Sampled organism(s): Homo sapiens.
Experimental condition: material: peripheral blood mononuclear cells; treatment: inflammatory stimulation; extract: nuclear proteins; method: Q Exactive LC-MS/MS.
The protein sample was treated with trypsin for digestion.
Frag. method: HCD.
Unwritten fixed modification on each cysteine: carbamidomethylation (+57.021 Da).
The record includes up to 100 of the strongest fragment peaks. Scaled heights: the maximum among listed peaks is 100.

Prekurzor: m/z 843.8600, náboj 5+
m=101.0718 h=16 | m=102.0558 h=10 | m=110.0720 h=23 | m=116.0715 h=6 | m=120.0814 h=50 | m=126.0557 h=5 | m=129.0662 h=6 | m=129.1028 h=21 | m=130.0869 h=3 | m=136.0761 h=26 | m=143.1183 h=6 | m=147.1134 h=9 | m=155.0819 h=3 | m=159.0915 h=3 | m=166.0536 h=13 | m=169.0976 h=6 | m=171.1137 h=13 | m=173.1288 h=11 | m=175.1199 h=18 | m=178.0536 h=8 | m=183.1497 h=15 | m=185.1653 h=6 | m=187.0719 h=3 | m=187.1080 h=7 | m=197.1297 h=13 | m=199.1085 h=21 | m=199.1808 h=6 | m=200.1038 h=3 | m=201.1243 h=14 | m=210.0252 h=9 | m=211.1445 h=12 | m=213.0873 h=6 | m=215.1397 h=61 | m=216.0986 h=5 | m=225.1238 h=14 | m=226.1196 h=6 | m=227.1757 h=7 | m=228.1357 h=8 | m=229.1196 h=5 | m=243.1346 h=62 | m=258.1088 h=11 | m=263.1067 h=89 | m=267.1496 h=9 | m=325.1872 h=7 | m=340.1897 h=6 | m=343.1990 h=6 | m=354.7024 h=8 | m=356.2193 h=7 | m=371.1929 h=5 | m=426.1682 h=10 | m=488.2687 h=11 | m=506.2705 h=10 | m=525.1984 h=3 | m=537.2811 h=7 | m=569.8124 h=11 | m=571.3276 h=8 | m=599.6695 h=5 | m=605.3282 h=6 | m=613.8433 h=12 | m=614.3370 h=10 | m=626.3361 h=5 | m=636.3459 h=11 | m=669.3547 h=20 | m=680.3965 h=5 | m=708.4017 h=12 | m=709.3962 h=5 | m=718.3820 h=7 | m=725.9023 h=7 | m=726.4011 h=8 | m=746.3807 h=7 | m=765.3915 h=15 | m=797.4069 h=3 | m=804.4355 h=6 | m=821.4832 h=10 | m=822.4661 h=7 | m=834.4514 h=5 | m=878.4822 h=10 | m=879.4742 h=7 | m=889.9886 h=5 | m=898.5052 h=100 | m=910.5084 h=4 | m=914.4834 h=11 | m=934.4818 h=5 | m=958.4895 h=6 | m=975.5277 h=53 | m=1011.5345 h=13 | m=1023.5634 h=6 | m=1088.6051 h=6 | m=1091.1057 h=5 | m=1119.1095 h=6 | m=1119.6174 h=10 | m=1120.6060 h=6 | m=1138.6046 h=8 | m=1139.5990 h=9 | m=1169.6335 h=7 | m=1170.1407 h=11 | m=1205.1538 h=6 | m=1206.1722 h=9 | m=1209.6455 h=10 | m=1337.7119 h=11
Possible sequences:
1. ELIPTEEALRLLDAQ(deam)LATGGIVDPRLGFHLPLEVAYQR | uncertain
2. ELIPTEEALRLLDAQLATGGIVDPRLGFHLPLEVAYQR via the M+1 peak | outside chance
The 1 Da shift has two readings: isotope or deamidation.
Protein's organism: Homo sapiens
Fragment annotation (first sequence):
101.0718,Imm-Q
102.0558,a1+
110.0720,Imm-H
120.0814,Imm-F
136.0761,Imm-Y
143.1183,GI-CO internal
171.1137,GI internal
175.1199,y1+
183.1497,IP-CO internal
187.0719,DA internal
199.1085,PT internal
199.1808,LI-CO internal
201.1243,LD-CO internal
211.1445,IP internal
213.0873,DP internal
215.1397,a2+
216.0986,TGG internal
225.1238,b2-H2O+
227.1757,LI internal
228.1357,GGI internal
229.1196,LD internal
243.1346,b2+
340.1897,PLE internal
343.1990,LATG internal
356.2193,b3+
488.2687,y8++
537.2811,y4+
636.3459,y5+
708.4017,y18+++
765.3915,y6+
878.4822,y7+
889.9886,y15-NH3++
898.5052,y15++
958.4895,y8-NH3+
975.5277,y8+
1088.6051,y9+
1119.1095,y20++
1119.6174,y20++ iso1
1169.6335,y21++
1170.1407,y21++ iso1
1205.1538,y22++